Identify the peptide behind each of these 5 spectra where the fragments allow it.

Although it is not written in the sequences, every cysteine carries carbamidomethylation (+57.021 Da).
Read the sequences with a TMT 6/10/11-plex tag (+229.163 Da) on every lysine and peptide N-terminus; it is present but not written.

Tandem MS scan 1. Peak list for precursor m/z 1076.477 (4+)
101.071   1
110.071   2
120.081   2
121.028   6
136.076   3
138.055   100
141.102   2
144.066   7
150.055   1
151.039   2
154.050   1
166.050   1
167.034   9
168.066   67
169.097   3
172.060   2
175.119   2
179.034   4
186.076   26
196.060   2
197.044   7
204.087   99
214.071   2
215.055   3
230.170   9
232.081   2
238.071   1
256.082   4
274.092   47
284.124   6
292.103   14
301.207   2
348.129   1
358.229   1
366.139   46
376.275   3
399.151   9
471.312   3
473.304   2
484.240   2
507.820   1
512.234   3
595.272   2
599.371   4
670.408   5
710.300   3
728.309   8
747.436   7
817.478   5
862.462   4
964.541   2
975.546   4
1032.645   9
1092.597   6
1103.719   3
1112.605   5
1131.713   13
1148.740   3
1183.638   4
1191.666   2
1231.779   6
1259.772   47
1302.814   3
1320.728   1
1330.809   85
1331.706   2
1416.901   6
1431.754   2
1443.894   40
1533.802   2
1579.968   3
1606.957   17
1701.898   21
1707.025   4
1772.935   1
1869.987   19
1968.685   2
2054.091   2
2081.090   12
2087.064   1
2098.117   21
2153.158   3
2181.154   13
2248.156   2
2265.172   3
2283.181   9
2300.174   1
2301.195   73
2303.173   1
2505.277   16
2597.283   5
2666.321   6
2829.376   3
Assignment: AGLQAFFQVQECN(+2204.77)K, 90%
Molecular formula: C172[13C]8H286N28[15N]2O87S
Calculated mass: 4301.8807 Da
Explained intensity: 54%
Species: Homo sapiens
Order not fixed by the main ion series: Q10-N13
Marked peaks: 101.071: imm(Q) | 120.081: imm(F) | 138.055: oxonium HexNAc fragment | 144.066: oxonium HexNAc fragment | 168.066: oxonium HexNAc-2H2O | 186.076: oxonium HexNAc-H2O | 204.087: oxonium HexNAc | 230.170: whole tag | 274.092: oxonium NeuAc-H2O | 292.103: oxonium NeuAc | 301.207: b1 | 358.229: b2 | 366.139: oxonium HexHexNAc | 376.275: y1 | 471.312: b3 | 599.371: b4 | 670.408: b5 | 817.478: b6 | 964.541: b7 | 1092.597: b8 | 1191.666: b9 | 1431.754: b11-NH3 | 2098.117: Y0 | 2301.195: Y1 | 2666.321: Y3

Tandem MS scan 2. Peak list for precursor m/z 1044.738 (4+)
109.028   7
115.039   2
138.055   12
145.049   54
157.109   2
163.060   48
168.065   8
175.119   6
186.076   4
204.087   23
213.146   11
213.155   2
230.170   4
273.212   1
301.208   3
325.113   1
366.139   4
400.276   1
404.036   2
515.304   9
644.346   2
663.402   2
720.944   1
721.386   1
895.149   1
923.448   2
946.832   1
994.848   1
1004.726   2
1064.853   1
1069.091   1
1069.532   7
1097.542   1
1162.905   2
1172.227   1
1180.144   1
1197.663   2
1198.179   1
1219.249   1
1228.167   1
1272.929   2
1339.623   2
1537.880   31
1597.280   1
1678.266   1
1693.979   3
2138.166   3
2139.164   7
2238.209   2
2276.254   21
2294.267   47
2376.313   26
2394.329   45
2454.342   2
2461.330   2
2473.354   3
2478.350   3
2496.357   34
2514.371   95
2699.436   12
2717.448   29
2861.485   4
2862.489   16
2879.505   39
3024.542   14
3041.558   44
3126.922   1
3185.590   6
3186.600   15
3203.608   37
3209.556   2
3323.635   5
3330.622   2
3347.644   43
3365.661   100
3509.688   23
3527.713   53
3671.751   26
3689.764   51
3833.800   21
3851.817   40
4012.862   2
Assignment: AVDESVLLLRPDRELSN(+1864.63)R, 90%
Molecular formula: C166[13C]4H288N31[15N]O87
Calculated mass: 4174.9200 Da
Explained intensity: 31%
Species: Homo sapiens
Order not fixed by the main ion series: S5-R10, P11-D12, E14-N17
Marked peaks: 138.055: oxonium HexNAc fragment | 157.109: y1-H2O | 168.065: oxonium HexNAc-2H2O | 175.119: y1 | 186.076: oxonium HexNAc-H2O | 204.087: oxonium HexNAc | 230.170: whole tag | 273.212: a1 | 301.208: b1 | 366.139: oxonium HexHexNAc | 400.276: b2 | 515.304: b3 | 644.346: b4 | 663.402: b10++ | 1069.091: b17++ | 1537.880: b12 | 1693.979: b13 | 2514.371: Y1 | 2717.448: Y2 | 2879.505: Y3 | 3041.558: Y4 | 3203.608: Y5

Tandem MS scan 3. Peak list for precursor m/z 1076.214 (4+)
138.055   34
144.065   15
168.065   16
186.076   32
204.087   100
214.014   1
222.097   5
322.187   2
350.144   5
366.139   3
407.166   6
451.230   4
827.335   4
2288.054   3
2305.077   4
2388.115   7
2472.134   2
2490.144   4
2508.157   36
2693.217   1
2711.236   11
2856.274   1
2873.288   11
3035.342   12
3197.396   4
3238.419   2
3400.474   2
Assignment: not identified

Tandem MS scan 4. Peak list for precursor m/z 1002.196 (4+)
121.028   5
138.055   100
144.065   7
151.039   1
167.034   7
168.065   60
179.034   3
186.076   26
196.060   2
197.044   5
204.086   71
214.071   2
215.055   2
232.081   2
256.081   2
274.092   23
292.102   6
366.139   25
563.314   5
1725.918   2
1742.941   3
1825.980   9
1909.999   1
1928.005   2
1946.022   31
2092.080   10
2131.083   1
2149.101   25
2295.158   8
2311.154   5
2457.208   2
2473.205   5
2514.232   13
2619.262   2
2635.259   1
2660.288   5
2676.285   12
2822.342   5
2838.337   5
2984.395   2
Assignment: none found

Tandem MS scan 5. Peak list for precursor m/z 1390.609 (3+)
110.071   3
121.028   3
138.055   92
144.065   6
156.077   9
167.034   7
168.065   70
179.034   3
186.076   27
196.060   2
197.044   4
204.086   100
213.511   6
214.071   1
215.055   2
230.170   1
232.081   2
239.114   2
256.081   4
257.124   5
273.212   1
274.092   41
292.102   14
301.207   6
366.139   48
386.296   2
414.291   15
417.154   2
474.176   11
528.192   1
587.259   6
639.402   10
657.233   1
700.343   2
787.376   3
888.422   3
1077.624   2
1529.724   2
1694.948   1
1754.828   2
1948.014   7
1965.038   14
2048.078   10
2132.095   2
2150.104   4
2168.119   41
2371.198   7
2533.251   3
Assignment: ALPQPQN(+2204.77)VTSLLGCTH, 90%
Molecular formula: C166[13C]4H278N29[15N]O87S
Calculated mass: 4168.8077 Da
Explained intensity: 90%
Species: Homo sapiens
Order not fixed by the main ion series: P3-Q4, P5-V8
Marked peaks: 110.071: imm(H) | 138.055: oxonium HexNAc fragment | 144.065: oxonium HexNAc fragment | 156.077: y1 | 168.065: oxonium HexNAc-2H2O | 186.076: oxonium HexNAc-H2O | 204.086: oxonium HexNAc | 230.170: whole tag | 239.114: y2-H2O | 257.124: y2 | 273.212: a1 | 274.092: oxonium NeuAc-H2O | 292.102: oxonium NeuAc | 301.207: b1 | 366.139: oxonium HexHexNAc | 386.296: a2 | 414.291: b2 | 417.154: y3 | 474.176: y4 | 528.192: oxonium Hex2HexNAc | 587.259: y5 | 639.402: b4 | 657.233: oxonium HexHexNAcNeuAc | 700.343: y6 | 787.376: y7 | 888.422: y8 | 1077.624: b8 | 1965.038: Y0 | 2168.119: Y1 | 2371.198: Y2 | 2533.251: Y3

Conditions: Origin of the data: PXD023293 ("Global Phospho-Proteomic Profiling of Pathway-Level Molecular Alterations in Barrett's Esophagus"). The biological source of the sample is Homo sapiens. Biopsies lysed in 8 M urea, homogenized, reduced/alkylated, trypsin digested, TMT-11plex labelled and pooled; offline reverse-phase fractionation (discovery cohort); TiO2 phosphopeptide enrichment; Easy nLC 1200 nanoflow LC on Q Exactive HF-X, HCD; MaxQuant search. Proteolysis was carried out with trypsin. The mass spectrometer used for acquisition was Q Exactive HF-X. The software merged each recognised isotope cluster into one peak at charge 1.